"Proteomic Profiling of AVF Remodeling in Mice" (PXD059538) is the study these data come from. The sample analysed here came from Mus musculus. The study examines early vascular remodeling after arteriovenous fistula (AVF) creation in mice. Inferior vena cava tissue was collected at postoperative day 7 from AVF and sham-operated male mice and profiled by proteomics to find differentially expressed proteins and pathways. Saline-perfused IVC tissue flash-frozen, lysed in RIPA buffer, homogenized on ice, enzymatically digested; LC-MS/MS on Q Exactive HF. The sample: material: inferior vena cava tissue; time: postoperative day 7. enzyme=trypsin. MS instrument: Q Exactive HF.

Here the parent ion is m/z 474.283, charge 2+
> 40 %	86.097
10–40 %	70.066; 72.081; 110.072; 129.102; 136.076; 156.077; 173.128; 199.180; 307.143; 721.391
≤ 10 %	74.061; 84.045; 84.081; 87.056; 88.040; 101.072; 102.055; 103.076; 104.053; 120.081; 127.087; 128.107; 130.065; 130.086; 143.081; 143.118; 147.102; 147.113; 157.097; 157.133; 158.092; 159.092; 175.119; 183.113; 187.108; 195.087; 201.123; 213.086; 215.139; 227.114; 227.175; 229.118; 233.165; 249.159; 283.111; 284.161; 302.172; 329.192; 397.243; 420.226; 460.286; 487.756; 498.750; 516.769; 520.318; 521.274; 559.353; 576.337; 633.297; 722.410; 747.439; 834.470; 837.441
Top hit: ILSLTIC[Carbamidomethyl]K (0.99)
Molecular formula: C42H78N10O12S
Theoretical neutral mass: 946.5521 Da
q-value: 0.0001
Protein: Complement component C7 (C7, D3YXF5)
Organism: Mus musculus
Residues whose order the peaks leave open: S3-L4
Assignments: 74.061 (Imm-T), 84.081 (Imm-K-NH3), 86.097 (Imm-L/I), 129.102 (y1-H2O), 130.086 (y1-NH3), 147.113 (y1), 173.128 (int(LS-CO)), 183.113 (int(LS-H2O)), 199.180 (a2), 201.123 (int(LS)), 215.139 (int(LT)), 227.175 (b2), 284.161 (int(SLT-H2O)), 302.172 (int(SLT)), 307.143 (y2), 420.226 (y3), 521.274 (y4), 721.391 (y6), 834.470 (y7)